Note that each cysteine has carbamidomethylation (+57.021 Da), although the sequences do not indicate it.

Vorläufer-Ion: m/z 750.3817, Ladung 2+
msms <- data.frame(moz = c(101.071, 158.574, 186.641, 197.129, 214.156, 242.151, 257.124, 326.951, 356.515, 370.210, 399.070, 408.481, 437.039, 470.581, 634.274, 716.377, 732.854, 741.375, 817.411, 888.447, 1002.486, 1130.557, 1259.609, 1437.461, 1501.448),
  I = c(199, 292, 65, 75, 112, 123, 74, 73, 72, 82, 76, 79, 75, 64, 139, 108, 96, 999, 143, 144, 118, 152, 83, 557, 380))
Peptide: QLQQNATQAEVNR
Assignment confidence: secure, 99%
Mods: none
Theoretical neutral mass: 1498.7488 Da
Explained intensity: 51%
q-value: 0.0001
Precursor neutral mass: 1498.749 Da
Fragment assignments:
ion	m/z
a1	101.071
a2	214.156
b2	242.151
internal QQ	257.124
b3	370.210
y6	716.377
p-H2O^2+	741.375
y7	817.411
y8	888.447
y9	1002.486
y10	1130.557

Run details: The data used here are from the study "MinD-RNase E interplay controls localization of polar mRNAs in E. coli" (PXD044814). Biological source: Escherichia coli. The sample: strain: chi1488 (minicell-producing); material: minicells (cell poles); extract: anti-GFP pull-down of MS2-GFP-bound RNA, on-bead tryptic digest. Peptides were generated by digestion with trypsin. For these measurements the instrument was Q Exactive Plus. Processing: isotope clusters collapsed and converted to charge 1; other peaks left as measured.